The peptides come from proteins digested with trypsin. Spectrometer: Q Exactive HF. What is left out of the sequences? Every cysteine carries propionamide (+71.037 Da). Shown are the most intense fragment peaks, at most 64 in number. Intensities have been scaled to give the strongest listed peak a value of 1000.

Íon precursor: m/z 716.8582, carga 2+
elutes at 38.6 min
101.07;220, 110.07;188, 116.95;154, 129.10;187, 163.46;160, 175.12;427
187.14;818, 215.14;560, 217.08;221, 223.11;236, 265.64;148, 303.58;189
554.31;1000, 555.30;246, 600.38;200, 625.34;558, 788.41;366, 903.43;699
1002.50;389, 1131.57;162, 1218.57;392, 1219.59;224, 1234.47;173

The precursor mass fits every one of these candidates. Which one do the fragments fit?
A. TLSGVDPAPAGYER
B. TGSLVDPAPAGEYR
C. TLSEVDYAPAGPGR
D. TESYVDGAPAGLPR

Best fit: C

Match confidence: 99%
Annotated peaks:
* 554.31 = y6
* 187.14 = a2
* 903.43 = y9
* 215.14 = b2
* 625.34 = y7
* 175.12 = y1
* 1218.57 = y12
* 1002.50 = y10
* 788.41 = y8
* 217.08 = int SE